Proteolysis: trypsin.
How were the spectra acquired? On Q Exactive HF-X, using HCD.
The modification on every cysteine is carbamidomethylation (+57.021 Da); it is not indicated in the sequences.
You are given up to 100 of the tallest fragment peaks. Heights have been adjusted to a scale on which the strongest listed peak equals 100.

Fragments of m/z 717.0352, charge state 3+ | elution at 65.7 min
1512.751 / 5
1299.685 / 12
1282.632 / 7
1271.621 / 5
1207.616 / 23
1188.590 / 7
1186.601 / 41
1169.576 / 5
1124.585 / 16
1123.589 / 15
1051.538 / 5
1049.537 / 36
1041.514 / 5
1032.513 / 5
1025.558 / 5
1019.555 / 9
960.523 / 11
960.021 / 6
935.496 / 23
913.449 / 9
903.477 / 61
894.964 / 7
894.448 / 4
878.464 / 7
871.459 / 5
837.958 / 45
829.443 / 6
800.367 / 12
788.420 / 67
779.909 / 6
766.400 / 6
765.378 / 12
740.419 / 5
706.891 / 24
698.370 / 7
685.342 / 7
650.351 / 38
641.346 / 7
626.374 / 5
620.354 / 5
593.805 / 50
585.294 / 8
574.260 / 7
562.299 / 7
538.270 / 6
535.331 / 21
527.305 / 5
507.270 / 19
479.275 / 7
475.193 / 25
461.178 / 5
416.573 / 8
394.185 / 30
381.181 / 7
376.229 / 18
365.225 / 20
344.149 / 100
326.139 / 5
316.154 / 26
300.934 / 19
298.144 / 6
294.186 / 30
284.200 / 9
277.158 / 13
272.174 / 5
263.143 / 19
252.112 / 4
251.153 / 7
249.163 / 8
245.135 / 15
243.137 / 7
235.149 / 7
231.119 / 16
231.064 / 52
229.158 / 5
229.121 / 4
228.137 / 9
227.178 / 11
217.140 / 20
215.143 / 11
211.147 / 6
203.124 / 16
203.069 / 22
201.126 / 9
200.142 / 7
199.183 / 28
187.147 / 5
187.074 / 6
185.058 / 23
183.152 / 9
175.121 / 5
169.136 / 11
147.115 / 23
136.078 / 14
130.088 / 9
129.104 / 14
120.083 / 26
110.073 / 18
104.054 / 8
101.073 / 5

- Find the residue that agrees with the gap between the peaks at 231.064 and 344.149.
  Measured gap 113.085 versus residue mass 113.084: a match to leucine or isoleucine (L/I).

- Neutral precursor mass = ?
  The expression (m/z − 1.00728) × 3 evaluates to 2148.084 Da.

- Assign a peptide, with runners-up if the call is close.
  1. DDIMVYLIHNGLDDGLAFK	99%

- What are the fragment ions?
  147.115 y1
294.186 y2
365.225 y3
535.331 y5
650.351 y6
878.464 y8
935.496 y9
1049.537 y10
1186.601 y11
593.805 y11 2+
1299.685 y12
706.891 y13 2+
788.420 y14 2+
837.958 y15 2+
903.477 y16 2+
960.021 y17 2+
231.064 b2
344.149 b3
475.193 b4
574.260 b5
1271.621 b11
129.104 y1-H2O
130.088 y1-NH3
277.158 y2-NH3
1032.513 y10-NH3
1169.576 y11-NH3
585.294 y11-NH3 2+
641.346 y12-H2O 2+
698.370 y13-NH3 2+
779.909 y14-NH3 2+
829.443 y15-NH3 2+
894.964 y16-NH3 2+
326.139 b3-H2O
203.069 a2
316.154 a3
199.183 int. LI-CO
201.126 int. DI-CO
203.124 int. MV-CO
217.140 int. IM-CO
227.178 int. LI
229.121 int. DI
231.119 int. MV
235.149 int. VY-CO
245.135 int. IM
251.153 int. IH
252.112 int. HN
263.143 int. VY
376.229 int. VYL
394.185 int. MVY
507.270 int. IMVY
527.305 int. YLIH
104.054 Imm-M
110.073 Imm-H
120.083 Imm-F
136.078 Imm-Y
960.523 y17 2+ isotope
Probably co-isolated: INVNLELTQPLLDFYEAR, charge 3, m/z 716.73; its peaks: y1 175.121, b2 228.137, y4 538.270, y5 685.342, y6 800.367, y7 913.449, y9 1123.589